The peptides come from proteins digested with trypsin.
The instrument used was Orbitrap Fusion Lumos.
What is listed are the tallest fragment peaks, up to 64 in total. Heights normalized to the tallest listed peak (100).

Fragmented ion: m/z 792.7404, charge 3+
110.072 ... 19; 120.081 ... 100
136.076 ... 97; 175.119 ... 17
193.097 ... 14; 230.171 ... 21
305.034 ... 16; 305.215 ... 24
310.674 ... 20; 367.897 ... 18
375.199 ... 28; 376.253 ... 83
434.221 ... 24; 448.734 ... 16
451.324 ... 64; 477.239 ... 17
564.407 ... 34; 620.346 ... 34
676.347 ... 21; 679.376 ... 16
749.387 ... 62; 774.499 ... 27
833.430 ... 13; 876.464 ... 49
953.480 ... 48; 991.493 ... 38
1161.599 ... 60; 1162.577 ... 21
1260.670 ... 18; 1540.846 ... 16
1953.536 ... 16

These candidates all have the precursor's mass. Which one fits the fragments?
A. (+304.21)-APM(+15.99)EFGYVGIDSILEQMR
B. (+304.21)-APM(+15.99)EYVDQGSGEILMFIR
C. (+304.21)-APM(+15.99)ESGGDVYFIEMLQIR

A fits best.

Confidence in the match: 99%
Peak assignments:
F immonium 120.08
Y immonium 136.08
b1 376.25
b4 749.39
y10 1161.60
y7 876.46
b6 953.48
y8 991.49
b3 620.35
tag ion 305.22
y3 434.22
y5 676.35
y11 1260.67
y1 175.12